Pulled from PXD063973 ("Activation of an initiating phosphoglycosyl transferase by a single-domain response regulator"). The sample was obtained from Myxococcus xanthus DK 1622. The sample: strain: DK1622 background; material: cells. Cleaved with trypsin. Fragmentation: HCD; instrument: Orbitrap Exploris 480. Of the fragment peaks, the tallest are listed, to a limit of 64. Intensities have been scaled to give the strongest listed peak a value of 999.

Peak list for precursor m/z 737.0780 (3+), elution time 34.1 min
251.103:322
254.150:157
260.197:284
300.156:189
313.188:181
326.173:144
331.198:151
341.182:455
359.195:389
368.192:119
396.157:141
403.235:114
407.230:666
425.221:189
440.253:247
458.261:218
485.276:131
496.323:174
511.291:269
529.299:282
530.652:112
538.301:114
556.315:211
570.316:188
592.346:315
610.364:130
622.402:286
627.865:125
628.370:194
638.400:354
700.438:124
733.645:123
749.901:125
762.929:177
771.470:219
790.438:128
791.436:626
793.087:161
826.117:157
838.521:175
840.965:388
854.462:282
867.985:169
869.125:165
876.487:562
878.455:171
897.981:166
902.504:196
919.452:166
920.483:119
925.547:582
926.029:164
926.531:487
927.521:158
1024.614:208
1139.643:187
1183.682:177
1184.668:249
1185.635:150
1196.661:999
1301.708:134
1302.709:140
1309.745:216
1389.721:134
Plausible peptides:
1. SGTLVAVGGGTIGDVSTVAAHVLK (0.99)
Modified residues: none
Theoretical neutral mass: 2208.2114 Da
Explained intensity: 51%
Cleavages seen: 14 of 23
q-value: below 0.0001
Taxon: Myxococcus xanthus
Residues whose order the peaks leave open: S1-L4, G9-T11, T17-V18, H21-V22, L23-K24
Ion assignments:
251.103:322 <n/a>
254.150:157 <n/a>
260.197:284 <y_2>
300.156:189 <n/a>
313.188:181 <n/a>
326.173:144 <n/a>
331.198:151 <a_4>
341.182:455 <b_4-H2O>
359.195:389 <b_4>
368.192:119 <n/a>
396.157:141 <n/a>
403.235:114 <n/a>
407.230:666 <n/a>
425.221:189 <n/a>
440.253:247 <b_5-H2O>
458.261:218 <b_5>
485.276:131 <n/a>
496.323:174 <y_4>
511.291:269 <b_6-H2O>
529.299:282 <b_6>
530.652:112 <n/a>
538.301:114 <n/a>
556.315:211 <n/a>
570.316:188 <y_11²⁺>
592.346:315 <n/a>
610.364:130 <b_7-H2O>
622.402:286 <n/a>
627.865:125 <n/a>
628.370:194 <b_7>
638.400:354 <y_6>
700.438:124 <n/a>
733.645:123 <n/a>
749.901:125 <n/a>
762.929:177 <y_16²⁺>
771.470:219 <n/a>
790.438:128 <n/a>
791.436:626 <y_17²⁺>
793.087:161 <n/a>
826.117:157 <n/a>
838.521:175 <y_8>
840.965:388 <y_18²⁺>
854.462:282 <n/a>
867.985:169 <y_19-NH3²⁺>
869.125:165 <n/a>
876.487:562 <y_19²⁺>
878.455:171 <n/a>
897.981:166 <n/a>
902.504:196 <n/a>
919.452:166 <n/a>
920.483:119 <n/a>
925.547:582 <y_9>
926.029:164 <y_20²⁺>
926.531:487 <n/a>
927.521:158 <n/a>
1024.614:208 <y_10>
1139.643:187 <y_11>
1183.682:177 <n/a>
1184.668:249 <n/a>
1185.635:150 <n/a>
1196.661:999 <y_12>
1301.708:134 <n/a>
1302.709:140 <n/a>
1309.745:216 <y_13>
1389.721:134 <n/a>